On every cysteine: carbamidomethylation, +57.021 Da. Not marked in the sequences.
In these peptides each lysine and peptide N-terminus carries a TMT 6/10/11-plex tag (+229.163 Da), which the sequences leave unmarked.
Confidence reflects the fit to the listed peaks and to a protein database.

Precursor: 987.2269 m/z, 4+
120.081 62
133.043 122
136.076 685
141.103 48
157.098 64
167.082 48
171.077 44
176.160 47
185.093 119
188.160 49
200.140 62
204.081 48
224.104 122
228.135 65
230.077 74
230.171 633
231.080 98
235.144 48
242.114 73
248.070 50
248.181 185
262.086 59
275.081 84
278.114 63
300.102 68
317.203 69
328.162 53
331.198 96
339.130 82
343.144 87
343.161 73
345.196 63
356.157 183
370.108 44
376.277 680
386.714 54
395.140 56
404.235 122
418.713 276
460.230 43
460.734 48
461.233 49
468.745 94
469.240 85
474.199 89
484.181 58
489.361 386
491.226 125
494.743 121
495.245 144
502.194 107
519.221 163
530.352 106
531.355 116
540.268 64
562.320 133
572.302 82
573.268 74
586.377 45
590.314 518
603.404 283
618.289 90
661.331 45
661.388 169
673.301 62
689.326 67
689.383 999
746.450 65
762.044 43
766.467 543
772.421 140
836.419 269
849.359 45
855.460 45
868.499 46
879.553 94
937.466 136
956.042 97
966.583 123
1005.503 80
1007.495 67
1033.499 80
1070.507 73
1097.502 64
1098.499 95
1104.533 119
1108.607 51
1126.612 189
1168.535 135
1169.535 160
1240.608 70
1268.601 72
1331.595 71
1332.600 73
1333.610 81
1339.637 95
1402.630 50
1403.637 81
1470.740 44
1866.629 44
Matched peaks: 376.277 y1; 489.361 y2; 603.404 y3; 766.467 y4; 879.553 y5; 966.583 y6; 1126.612 y7; 317.203 b1; 404.235 b2; 590.314 b3; 689.383 b4; 836.419 b5; 937.466 b6; 1097.502 b7; 1168.535 b8; 1331.595 b9; 1402.630 b10; 586.377 y3-NH3; 1108.607 y7-H2O; 572.302 b3-H2O; 772.421 b5-CH4SO; 1033.499 b7-CH4SO; 1104.533 b8-CH4SO; 562.320 a3; 661.388 a4; 157.098 PS-CO internal; 167.082 PS-H2O internal; 185.093 PS internal; 200.140 NI-CO internal; 224.104 PSG-H2O internal; 228.135 NI internal; 230.077 DN internal; 242.114 PSG internal; 248.070 CS internal; 262.086 TC internal; 275.081 CGG internal; 278.114 NY internal; 343.161 LDN internal; 356.157 PSGN internal; 395.140 CAY internal; 519.221 PSGNY internal; 618.289 PSGNYV internal; 133.043 C(cam) immonium; 136.076 Y immonium; 230.171 intact tag; 1169.535 b8+i; 1332.600 b9+i; 1333.610 b9+2i; 1403.637 b10+i
Proposed peptides:
#1 SSWVM(+15.99)TCAYAPSGNYVACGGLDNICSIYNLK (0.99)
PTMs: oxidation on M5
Formula: C166[13C]8H267N41[15N]2O53S4
Theoretical neutral mass: 3944.8611 Da
Measured neutral mass: 3944.878 Da

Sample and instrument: This sample is of Mus musculus origin. Digestion of the proteins employed trypsin. Instrument for these spectra: Orbitrap Fusion Lumos.